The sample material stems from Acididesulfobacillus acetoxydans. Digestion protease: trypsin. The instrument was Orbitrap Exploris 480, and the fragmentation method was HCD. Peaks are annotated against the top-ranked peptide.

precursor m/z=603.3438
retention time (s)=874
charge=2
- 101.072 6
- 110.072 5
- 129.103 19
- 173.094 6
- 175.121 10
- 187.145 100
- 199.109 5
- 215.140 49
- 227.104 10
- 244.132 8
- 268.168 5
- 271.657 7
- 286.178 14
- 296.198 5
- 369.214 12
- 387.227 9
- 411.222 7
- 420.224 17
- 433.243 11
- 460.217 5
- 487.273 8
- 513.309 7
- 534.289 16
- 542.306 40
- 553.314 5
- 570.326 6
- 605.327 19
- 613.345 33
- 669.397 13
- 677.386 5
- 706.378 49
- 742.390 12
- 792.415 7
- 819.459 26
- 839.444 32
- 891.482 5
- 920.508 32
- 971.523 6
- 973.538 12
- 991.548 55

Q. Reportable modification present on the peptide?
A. No modification to report.

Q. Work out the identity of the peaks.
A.
* 101.07 = imm. Q
* 129.10 = y(1)-H2O
* 173.09 = int AT
* 187.15 = a(2)
* 215.14 = b(2)
* 268.17 = b(3)-H2O
* 286.18 = b(3)
* 369.21 = b(4)-H2O
* 387.23 = b(4)
* 433.24 = y(4)
* 487.27 = y(10)-H2O^2+
* 534.29 = y(5)
* 605.33 = y(6)
* 706.38 = y(7)
* 819.46 = y(8)
* 920.51 = y(9)
* 973.54 = y(10)-H2O
* 991.55 = y(10)

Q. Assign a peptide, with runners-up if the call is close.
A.
- TLATLTATGQTK 99%
Apparently also in the isolation window: DGKVIGVTSNPEAPVNGR [z=3] - y(1) 175.12, b(5) 513.31, y(5) 542.31, b(6) 570.33, y(6) 613.35, b(7) 669.40, y(7) 742.39, y(8) 839.44, b(10) 971.52